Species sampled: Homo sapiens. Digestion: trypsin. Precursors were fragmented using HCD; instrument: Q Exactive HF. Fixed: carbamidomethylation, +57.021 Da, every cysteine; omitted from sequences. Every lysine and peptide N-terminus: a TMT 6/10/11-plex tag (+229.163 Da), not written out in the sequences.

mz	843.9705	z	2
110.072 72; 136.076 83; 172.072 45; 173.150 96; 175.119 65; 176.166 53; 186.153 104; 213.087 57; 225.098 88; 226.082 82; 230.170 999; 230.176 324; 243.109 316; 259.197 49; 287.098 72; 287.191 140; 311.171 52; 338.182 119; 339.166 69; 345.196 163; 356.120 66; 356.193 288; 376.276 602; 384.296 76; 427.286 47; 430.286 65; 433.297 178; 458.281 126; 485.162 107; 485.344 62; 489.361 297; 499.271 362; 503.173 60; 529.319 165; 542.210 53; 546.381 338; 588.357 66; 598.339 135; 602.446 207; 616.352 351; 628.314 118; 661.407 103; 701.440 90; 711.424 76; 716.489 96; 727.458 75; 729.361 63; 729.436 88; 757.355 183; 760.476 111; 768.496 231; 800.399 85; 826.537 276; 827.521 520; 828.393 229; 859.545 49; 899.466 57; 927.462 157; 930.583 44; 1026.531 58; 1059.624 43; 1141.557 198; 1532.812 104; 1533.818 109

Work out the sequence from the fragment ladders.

The precursor sits at m/z 843.9705 with charge 2+, so the neutral mass is 1685.926 Da.

y ions in order from the C-terminus, measured from water plus a proton (19.018):
y1 376.276: +357.258 = K(+229.16)
y2 433.297: +57.021 = G
y3 546.381: +113.084 = L/I
y4 661.407: +115.026 = D
y5 760.476: +99.069 = V
y6 859.545: +99.069 = V
y7 930.583: +71.038 = A
y8 1059.624: +129.041 = E
The last y ion falls 627.31 short of MH+, which corresponds to an unread stretch

Stepping through the b ions from the N-terminus, beginning from a proton (1.007):
b1 287.191: +286.184 = G with the terminal +229.16
b3 499.271: +212.080 = possibly D + P (order not shown)
b4 628.314: +129.043 = E
b5 757.355: +129.041 = E
b6 828.393: +71.038 = A
b7 927.462: +99.069 = V
b8 1026.531: +99.069 = V
b9 1141.557: +115.026 = D
The whole peptide (MH+ - H2O) lies 527.37 above the last b ion, matching an unread stretch

Partial sequence: G{212.080}EEAVVDLGK. Any L could be I.

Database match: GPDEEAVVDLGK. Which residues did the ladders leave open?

Gap 212.080 -> PD (212.080)
Its calculated mass is 1685.924 Da, and the precursor gives 1685.926.

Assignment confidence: 99%
Assignments:
230.17 → whole tag
259.20 → a1
287.19 → b1
376.28 → y1
433.30 → y2
499.27 → b3
542.21 → int(PDEEA)
546.38 → y3
628.31 → b4
661.41 → y4
729.36 → a5
757.36 → b5
760.48 → y5
800.40 → a6
828.39 → b6
859.55 → y6
899.47 → a7
927.46 → b7
930.58 → y7
1026.53 → b8
1059.62 → y8
1141.56 → b9